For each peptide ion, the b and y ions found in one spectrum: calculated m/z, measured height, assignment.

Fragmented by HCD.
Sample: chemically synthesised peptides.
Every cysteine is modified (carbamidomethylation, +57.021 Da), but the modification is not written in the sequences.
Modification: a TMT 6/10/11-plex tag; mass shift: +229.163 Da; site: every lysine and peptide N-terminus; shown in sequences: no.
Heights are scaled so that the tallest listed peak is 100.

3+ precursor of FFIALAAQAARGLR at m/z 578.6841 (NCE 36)
1) 175.12 49 = y1
2) 251.17 1 = y4^2+
3) 288.20 2 = y2
4) 322.20 5 = y6^2+
5) 345.22 13 = y3
6) 377.24 22 = b1
7) 386.23 2 = y7^2+
8) 421.75 7 = y8^2+
9) 457.27 6 = y9^2+
10) 513.81 7 = y10^2+
11) 524.31 30 = b2
12) 549.33 16 = y11^2+
13) 572.36 5 = y5
14) 605.87 14 = y12^2+
15) 637.39 40 = b3
16) 643.40 6 = y6
17) 679.41 43 = y13^2+
18) 695.41 10 = b11^2+
19) 708.43 100 = b4
20) 723.92 14 = b12^2+
21) 771.46 6 = y7
22) 780.47 28 = b13^2+
23) 821.51 42 = b5
24) 842.50 8 = y8
25) 892.55 23 = b6
26) 913.53 11 = y9
27) 963.59 13 = b7
28) 1026.62 6 = y10
29) 1091.65 2 = b8
30) 1097.65 6 = y11
31) 1210.74 2 = y12

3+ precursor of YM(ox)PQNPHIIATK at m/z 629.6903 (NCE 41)
1) 376.28 33 = y1
2) 393.23 31 = b1
3) 456.30 4 = y6^2+
4) 477.32 41 = y2
5) 504.82 4 = y7^2+
6) 540.27 63 = b2
7) 548.36 74 = y3
8) 557.27 7 = b7^2+
9) 613.81 1 = b8^2+
10) 661.44 100 = y4
11) 674.40 4 = y10^2+
12) 765.38 14 = b4
13) 774.53 45 = y5
14) 879.42 50 = b5
15) 911.59 8 = y6
16) 1008.64 7 = y7

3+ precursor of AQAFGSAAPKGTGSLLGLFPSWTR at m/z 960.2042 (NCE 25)
1) 301.21 14 = b1
2) 500.30 14 = b3
3) 646.33 29 = y5
4) 647.37 29 = b4
5) 694.41 29 = b10^2+
6) 793.40 14 = y6
7) 902.01 29 = b15^2+
8) 933.50 57 = b8
9) 963.50 29 = y8
10) 973.56 100 = y16^2+
11) 987.06 14 = b17^2+
12) 1009.08 29 = y17^2+
13) 1043.61 43 = b18^2+
14) 1044.59 14 = y18^2+
15) 1076.59 14 = y9
16) 1116.62 29 = y20^2+
17) 1117.14 86 = b19^2+
18) 1190.15 29 = y21^2+
19) 1225.67 14 = y22^2+
20) 1289.70 29 = y23^2+
21) 1352.75 14 = b23^2+

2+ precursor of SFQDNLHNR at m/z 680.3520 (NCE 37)
1) 175.12 100 = y1
2) 317.20 38 = b1
3) 426.22 26 = y3
4) 464.27 17 = b2
5) 592.33 18 = b3
6) 593.30 15 = b8^2+
7) 653.35 94 = y5
8) 707.36 78 = b4
9) 768.37 18 = y6
10) 821.40 60 = b5
11) 934.48 56 = b6
12) 1043.50 30 = y8

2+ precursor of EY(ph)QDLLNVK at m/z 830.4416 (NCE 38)
1) 359.21 45 = b1
2) 376.28 100 = y1
3) 475.34 43 = y2
4) 589.39 54 = y3
5) 602.24 20 = b2
6) 702.47 26 = y4
7) 730.30 16 = b3
8) 815.56 39 = y5
9) 845.33 91 = b4
10) 930.58 8 = y6
11) 958.41 36 = b5
12) 1058.64 6 = y7
13) 1071.50 22 = b6
14) 1185.54 29 = b7
15) 1284.61 13 = b8
16) 1301.67 6 = y8